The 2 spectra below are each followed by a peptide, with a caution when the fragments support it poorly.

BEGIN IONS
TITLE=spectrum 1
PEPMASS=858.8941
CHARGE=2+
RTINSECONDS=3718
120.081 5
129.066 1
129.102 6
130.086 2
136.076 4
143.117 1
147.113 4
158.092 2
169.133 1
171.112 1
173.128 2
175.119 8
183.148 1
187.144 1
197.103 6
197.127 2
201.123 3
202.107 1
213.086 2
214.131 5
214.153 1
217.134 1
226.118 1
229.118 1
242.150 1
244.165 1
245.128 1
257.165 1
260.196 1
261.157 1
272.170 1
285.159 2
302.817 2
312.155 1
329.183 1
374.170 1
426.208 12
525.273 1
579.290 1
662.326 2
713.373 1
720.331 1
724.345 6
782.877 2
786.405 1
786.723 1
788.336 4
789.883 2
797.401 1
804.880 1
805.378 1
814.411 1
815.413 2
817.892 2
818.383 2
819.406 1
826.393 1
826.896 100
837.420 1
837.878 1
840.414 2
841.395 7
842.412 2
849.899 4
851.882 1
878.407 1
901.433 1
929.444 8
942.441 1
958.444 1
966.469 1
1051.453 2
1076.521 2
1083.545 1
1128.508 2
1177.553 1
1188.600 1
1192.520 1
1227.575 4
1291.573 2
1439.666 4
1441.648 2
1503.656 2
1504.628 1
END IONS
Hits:
1. GRPDVAAFDFTSM(+15.99)MR: uncertain, 55%
2. GRPDVAAFDFTSMM(+15.99)R: uncertain, 40%
Precursor neutral mass: 1715.774 Da
What each peak is (first sequence): 120.081 F immonium | 158.092 y1-17 | 175.119 y1 | 197.103 b2-17 | 214.131 b2 | 242.150 int VAA | 312.155 int PDV | 426.208 b4 | 525.273 b5 | 579.290 b6-17 | 724.345 y6-64 | 788.336 y6 | 797.401 b8-17 | 814.411 b8 | 826.896 precursor-64^2 | 849.899 precursor-18^2 | 929.444 b9 | 1076.521 b10 | 1128.508 y10-64 | 1177.553 b11 | 1192.520 y10 | 1227.575 y11-64 | 1291.573 y11 | 1439.666 y13-64 | 1503.656 y13

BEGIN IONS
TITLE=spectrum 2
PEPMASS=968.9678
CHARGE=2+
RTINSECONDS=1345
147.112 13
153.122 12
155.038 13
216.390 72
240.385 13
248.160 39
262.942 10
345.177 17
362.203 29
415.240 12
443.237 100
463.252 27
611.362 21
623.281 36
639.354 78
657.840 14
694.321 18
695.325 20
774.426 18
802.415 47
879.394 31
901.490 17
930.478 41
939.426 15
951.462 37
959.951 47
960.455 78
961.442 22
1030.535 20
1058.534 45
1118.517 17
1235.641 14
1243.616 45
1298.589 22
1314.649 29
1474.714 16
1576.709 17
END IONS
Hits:
1. RASQPVYQQGQAC(+57.02)TNTK: secure, 99%
Precursor neutral mass: 1935.921 Da
What each peak is: 147.112 y1 | 248.160 y2 | 345.177 y3-17 | 362.203 y3 | 415.240 a4 | 443.237 b4 | 463.252 y4 | 611.362 a6 | 623.281 y5 | 639.354 b6 | 657.840 b12^2 | 694.321 y6 | 774.426 a7 | 802.415 b7 | 879.394 y8 | 930.478 b8 | 959.951 precursor-18^2 | 960.455 precursor-17^2 | 1030.535 a9 | 1058.534 b9 | 1243.616 b11 | 1298.589 y11 | 1314.649 b12

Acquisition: organism=Mus musculus. The sample: strain: C57BL/6; material: jejunum enterocytes. Proteolysis was carried out with trypsin. Ions fragmented via HCD.